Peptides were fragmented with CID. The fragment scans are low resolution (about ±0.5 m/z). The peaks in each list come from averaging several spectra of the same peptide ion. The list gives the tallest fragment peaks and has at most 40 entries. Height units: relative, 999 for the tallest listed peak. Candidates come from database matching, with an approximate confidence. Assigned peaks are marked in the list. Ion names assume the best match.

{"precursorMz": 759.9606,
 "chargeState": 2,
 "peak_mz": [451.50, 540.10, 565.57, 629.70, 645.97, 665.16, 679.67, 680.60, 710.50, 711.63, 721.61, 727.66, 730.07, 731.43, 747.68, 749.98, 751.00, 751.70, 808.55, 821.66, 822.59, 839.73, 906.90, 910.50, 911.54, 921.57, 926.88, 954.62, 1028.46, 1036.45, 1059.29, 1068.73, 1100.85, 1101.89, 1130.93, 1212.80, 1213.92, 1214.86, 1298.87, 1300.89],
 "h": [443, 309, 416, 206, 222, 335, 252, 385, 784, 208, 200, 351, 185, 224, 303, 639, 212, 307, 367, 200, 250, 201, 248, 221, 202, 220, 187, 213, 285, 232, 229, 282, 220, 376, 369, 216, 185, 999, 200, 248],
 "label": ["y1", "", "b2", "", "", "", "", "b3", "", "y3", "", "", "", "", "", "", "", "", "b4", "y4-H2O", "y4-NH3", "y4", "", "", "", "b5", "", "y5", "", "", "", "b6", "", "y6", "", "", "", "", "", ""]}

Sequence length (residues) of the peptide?
7 residues long.

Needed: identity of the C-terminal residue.
The residue is lysine (K).

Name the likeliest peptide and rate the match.
[iTRAQ8plex]-LFDQIFK[iTRAQ8plex] (prob. 0.99)

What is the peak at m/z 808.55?
At m/z 808.55: b4, corresponding to the first 4 residues (LFDQ), charge 1+.

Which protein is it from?
Phragmoplastin DRP1A (DRP1A, P42697), residues 341 to 347.

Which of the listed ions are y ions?
y1, y3, y4, y5 and y6.